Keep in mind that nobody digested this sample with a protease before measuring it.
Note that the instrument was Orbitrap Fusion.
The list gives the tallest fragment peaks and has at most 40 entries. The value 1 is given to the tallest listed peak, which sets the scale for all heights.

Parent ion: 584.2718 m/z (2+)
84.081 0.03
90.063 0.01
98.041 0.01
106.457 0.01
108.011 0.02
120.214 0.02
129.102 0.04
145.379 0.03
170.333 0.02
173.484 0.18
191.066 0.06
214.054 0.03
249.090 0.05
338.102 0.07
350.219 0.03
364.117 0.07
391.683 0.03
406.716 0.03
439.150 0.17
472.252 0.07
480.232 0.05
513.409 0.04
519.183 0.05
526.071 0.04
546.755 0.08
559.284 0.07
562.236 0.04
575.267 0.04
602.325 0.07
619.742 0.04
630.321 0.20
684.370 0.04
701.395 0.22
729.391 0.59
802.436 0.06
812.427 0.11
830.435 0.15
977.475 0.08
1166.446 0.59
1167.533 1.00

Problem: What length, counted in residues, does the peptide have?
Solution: 11 residues.

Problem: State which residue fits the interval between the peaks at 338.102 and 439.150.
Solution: Subtraction gives 101.048, which matches the residue mass of threonine (T) (101.048).

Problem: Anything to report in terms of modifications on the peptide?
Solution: Yes (oxidation on M9).

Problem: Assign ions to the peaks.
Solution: 191.07 = y2+ | 338.10 = y3+ | 439.15 = y4+ | 472.25 = b4+ | 559.28 = b5+ | 630.32 = b6+ | 729.39 = b7+ | 830.44 = b8+ | 977.48 = b9+ | 546.76 = b10++ | 812.43 = b8-H2O+ | 406.72 = b8-H2O++ | 480.23 = b9-H2O++ | 602.33 = a6+ | 701.40 = a7+ | 575.27 = prec-H2O++ | 1167.53 = prec+ | 364.12 = internal-TM[+15.9949]D

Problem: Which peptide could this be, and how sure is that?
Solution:
1. RISDSAVTM[+15.9949]DG (confidence 99%)

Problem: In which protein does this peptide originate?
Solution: Nuclear respiratory factor 1 (NRF1, Q16656), residues 483 to 493.

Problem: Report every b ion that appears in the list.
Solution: b4, b5, b6, b7, b8, b9 and b10.